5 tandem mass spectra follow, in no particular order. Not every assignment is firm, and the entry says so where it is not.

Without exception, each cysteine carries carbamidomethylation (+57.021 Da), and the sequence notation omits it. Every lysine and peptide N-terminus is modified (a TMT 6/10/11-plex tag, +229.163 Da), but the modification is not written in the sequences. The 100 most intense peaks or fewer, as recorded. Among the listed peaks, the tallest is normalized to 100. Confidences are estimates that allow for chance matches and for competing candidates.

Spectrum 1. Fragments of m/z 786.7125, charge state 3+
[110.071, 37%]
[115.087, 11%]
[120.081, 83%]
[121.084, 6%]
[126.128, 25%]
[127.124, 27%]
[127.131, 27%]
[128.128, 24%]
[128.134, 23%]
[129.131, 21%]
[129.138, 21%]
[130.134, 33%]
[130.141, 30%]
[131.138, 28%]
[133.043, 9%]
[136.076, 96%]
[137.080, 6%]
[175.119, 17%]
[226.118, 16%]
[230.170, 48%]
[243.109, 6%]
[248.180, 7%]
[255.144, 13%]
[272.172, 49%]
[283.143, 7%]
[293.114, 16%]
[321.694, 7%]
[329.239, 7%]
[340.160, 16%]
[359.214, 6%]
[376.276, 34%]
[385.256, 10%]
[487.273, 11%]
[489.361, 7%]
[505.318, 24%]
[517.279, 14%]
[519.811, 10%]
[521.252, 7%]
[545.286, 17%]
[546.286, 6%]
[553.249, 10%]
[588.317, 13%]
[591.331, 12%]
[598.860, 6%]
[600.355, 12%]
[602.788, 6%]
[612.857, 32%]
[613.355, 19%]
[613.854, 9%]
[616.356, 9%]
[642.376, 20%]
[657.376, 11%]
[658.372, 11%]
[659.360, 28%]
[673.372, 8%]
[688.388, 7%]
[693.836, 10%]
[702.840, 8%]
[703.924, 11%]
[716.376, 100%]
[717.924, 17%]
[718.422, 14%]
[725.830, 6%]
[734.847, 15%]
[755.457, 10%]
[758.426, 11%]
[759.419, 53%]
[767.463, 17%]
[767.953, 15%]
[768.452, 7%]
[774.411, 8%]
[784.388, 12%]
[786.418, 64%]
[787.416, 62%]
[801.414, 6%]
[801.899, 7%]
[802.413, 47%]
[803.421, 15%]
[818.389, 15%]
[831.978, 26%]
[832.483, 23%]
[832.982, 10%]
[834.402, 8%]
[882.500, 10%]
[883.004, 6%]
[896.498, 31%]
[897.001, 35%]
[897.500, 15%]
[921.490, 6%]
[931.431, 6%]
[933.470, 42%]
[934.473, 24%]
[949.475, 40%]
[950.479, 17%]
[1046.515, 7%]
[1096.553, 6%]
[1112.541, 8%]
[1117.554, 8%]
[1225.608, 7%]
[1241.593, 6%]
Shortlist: none found

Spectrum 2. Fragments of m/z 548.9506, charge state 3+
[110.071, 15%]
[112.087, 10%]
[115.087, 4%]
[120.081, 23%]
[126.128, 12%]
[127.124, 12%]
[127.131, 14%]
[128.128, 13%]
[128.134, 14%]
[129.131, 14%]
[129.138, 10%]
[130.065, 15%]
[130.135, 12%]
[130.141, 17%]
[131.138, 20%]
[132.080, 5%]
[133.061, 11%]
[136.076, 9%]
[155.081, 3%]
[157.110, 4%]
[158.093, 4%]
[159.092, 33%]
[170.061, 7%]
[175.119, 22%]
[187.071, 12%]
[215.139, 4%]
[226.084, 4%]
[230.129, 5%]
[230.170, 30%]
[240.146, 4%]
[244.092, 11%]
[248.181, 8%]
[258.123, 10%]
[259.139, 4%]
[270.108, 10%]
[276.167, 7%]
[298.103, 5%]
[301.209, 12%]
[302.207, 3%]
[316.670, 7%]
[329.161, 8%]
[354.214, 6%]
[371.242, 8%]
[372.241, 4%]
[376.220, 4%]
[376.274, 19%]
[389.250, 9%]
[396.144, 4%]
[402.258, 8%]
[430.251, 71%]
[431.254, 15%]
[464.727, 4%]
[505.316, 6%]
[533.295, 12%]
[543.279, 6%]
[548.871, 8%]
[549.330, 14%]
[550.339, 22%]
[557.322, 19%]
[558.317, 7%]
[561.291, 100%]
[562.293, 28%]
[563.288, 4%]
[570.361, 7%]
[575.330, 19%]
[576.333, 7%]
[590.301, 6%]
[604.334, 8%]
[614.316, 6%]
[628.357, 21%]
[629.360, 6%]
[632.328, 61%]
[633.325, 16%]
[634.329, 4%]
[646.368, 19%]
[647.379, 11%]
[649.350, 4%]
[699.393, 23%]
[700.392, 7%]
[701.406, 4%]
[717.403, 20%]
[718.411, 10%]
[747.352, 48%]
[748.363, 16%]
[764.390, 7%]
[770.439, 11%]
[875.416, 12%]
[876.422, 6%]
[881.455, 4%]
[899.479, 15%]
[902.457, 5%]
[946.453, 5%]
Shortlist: not identified

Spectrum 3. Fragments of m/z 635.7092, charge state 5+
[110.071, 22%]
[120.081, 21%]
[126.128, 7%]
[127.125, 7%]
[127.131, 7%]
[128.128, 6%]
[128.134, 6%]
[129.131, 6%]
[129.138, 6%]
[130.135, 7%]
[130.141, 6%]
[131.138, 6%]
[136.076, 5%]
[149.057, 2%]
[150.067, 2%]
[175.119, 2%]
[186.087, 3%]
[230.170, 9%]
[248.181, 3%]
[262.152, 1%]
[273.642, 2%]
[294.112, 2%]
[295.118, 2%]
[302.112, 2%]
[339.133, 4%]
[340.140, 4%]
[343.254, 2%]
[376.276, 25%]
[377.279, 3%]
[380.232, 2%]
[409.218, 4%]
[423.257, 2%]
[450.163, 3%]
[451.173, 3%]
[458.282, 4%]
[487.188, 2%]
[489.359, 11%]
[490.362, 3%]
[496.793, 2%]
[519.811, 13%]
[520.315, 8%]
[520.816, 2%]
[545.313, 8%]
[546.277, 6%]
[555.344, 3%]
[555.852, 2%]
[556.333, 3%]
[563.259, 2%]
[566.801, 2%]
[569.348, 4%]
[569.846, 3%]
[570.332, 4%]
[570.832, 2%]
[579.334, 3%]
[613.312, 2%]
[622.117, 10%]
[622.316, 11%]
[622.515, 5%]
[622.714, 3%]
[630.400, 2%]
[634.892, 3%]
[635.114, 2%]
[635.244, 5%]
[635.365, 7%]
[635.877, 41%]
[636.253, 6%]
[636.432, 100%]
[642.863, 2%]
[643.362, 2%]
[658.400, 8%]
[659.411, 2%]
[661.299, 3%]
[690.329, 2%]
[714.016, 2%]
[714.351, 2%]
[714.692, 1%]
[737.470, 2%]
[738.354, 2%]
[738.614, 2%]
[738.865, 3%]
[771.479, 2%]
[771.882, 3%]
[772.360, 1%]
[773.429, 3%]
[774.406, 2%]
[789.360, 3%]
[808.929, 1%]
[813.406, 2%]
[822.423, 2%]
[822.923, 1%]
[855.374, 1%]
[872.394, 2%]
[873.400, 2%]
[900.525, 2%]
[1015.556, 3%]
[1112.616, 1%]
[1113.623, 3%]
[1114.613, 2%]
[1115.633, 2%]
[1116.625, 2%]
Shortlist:
1) IDSLLEN(deam)DRQQTHM(ox)LDVMQDHFSR (confidence 0.40)
2) IDSLLEN(deam)DRQQTHMLDVM(ox)QDHFSR (confidence 0.35)
3) IDSLLENDRQ(deam)QTHM(ox)LDVMQDHFSR (confidence 0.10)
4) IDSLLENDRQQ(deam)THM(ox)LDVMQDHFSR (confidence 0.10)
Too few site-determining ions to place the modification firmly.
Annotated peaks for the leading candidate:
- immonium H, 110.07
- immonium F, 120.08
- tag reporter, 126.13
- tag reporter, 127.13
- tag reporter, 127.13
- tag reporter, 128.13
- tag reporter, 128.13
- tag reporter, 129.13
- tag reporter, 129.14
- tag reporter, 130.14
- tag reporter, 130.14
- tag reporter, 131.14
- y1, 175.12
- tag ion, 230.17
- y2, 262.15
- y4(2+), 273.64
- b1, 343.25
- y3, 409.22
- b2, 458.28
- b3, 545.31
- y4, 546.28
- a4, 630.40
- b4, 658.40
- y5, 661.30
- b5, 771.48
- y6, 789.36
- b12(2+), 822.42
- b12(2+) iso1, 822.92
- b6, 900.53
- b7, 1015.56

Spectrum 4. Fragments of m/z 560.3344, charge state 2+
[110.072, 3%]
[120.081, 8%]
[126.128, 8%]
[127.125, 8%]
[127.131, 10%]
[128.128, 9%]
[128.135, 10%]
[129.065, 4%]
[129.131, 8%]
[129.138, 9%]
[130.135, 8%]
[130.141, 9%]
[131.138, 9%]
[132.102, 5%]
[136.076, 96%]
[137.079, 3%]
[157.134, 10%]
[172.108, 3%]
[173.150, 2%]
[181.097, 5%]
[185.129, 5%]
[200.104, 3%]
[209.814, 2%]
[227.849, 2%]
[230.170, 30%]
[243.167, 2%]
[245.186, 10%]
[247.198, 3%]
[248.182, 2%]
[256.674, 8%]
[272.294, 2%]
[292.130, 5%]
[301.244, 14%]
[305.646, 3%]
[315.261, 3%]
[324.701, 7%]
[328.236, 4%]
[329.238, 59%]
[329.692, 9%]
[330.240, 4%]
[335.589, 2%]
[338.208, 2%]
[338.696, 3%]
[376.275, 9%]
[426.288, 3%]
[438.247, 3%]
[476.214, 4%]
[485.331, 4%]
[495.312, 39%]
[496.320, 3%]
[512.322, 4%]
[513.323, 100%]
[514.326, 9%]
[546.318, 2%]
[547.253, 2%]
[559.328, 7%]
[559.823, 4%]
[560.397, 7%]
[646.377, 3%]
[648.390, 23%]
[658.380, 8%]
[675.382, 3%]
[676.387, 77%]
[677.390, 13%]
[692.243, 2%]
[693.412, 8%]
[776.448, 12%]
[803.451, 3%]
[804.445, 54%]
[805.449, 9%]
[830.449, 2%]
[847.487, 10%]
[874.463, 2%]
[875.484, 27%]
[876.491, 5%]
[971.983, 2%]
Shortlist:
1) VPSYQALL (confidence 0.99)
Modifications: only the fixed ones
Formula: C50[13C]4H87N10[15N]O14
Precursor mass error: +0.4 ppm
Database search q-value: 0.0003
Order taken from the database: none
Annotated peaks:
- tag reporter, 126.13
- tag reporter, 127.13
- tag reporter, 127.13
- tag reporter, 128.13
- tag reporter, 128.14
- tag reporter, 129.13
- tag reporter, 129.14
- tag reporter, 130.14
- tag reporter, 130.14
- tag reporter, 131.14
- y1, 132.10
- immonium Y, 136.08
- immonium Y iso1, 137.08
- int AL-CO, 157.13
- int QA-CO, 172.11
- int AL, 185.13
- int QA, 200.10
- tag ion, 230.17
- y2, 245.19
- int YQ, 292.13
- a1, 301.24
- b1, 329.24
- b1 iso1, 330.24
- b2, 426.29
- int PSYQ, 476.21
- a3, 485.33
- b3-H2O, 495.31
- b3-H2O iso1, 496.32
- b3, 513.32
- b3 iso1, 514.33
- int PSYQA, 547.25
- a4, 648.39
- b4-H2O, 658.38
- b4, 676.39
- b4 iso1, 677.39
- a5, 776.45
- b5, 804.45
- b5 iso1, 805.45
- a6, 847.49
- b6, 875.48
- b6 iso1, 876.49

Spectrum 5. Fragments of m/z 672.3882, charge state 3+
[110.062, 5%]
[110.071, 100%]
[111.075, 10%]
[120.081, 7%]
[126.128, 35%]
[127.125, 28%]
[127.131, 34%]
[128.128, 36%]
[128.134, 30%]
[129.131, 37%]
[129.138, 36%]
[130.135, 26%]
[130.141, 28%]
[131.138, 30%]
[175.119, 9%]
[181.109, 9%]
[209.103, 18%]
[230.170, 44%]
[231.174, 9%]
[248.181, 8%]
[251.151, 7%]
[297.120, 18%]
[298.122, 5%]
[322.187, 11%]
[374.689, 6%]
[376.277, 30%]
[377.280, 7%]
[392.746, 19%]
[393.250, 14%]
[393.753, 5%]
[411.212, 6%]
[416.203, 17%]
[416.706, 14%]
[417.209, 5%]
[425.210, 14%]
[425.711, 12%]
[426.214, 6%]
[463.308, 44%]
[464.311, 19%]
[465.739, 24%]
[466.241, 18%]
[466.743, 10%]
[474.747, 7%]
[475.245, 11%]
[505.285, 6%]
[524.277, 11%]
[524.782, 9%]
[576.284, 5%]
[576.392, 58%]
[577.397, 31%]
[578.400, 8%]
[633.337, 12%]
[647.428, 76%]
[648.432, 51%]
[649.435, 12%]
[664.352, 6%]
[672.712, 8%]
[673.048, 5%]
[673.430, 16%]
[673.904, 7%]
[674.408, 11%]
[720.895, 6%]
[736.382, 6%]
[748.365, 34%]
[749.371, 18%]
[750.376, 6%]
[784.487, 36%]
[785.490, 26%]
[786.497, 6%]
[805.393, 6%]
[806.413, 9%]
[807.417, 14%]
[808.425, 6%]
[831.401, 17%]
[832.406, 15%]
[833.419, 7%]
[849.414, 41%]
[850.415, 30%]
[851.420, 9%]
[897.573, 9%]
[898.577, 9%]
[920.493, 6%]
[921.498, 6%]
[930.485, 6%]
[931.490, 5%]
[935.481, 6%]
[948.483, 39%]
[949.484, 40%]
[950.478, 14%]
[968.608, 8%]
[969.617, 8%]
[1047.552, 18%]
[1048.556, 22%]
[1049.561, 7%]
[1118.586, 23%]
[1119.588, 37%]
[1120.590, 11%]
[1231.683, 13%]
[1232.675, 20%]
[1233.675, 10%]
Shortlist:
1) SSTQDTVVALHALSK (confidence 0.99)
Modifications: only the fixed ones
Formula: C82[13C]8H153N21[15N]2O28
Precursor mass error: -1.8 ppm
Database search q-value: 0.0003
Order taken from the database: S1-T3
Annotated peaks:
- immonium H, 110.07
- immonium H iso1, 111.08
- tag reporter, 126.13
- tag reporter, 127.13
- tag reporter, 127.13
- tag reporter, 128.13
- tag reporter, 128.13
- tag reporter, 129.13
- tag reporter, 129.14
- tag reporter, 130.14
- tag reporter, 130.14
- tag reporter, 131.14
- int HA-CO, 181.11
- int HA, 209.10
- tag ion, 230.17
- tag ion iso1, 231.17
- int LH, 251.15
- int ALH, 322.19
- y1, 376.28
- y1 iso1, 377.28
- y5(2+), 392.75
- y5(2+) iso1, 393.25
- y5(2+) iso2, 393.75
- y2, 463.31
- y2 iso1, 464.31
- b3, 505.29
- y3, 576.39
- y3 iso1, 577.40
- y3 iso2, 578.40
- b4, 633.34
- y4, 647.43
- y4 iso1, 648.43
- y4 iso2, 649.44
- b5, 748.37
- b5 iso1, 749.37
- b5 iso2, 750.38
- y5, 784.49
- y5 iso1, 785.49
- y5 iso2, 786.50
- b6-H2O, 831.40
- b6-H2O iso1, 832.41
- b6, 849.41
- b6 iso1, 850.42
- b6 iso2, 851.42
- y6, 897.57
- y6 iso1, 898.58
- a7, 920.49
- a7 iso1, 921.50
- b7-H2O, 930.49
- b7-H2O iso1, 931.49
- b7, 948.48
- b7 iso1, 949.48
- y7, 968.61
- y7 iso1, 969.62
- b8, 1047.55
- b8 iso1, 1048.56
- b8 iso2, 1049.56
- b9, 1118.59
- b10, 1231.68

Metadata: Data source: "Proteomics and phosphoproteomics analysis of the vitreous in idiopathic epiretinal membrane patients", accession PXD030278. Source organism: Homo sapiens. Sample conditions: material: vitreous humor. Digest: trypsin. Instrument = Orbitrap Exploris 480; fragmentation = HCD.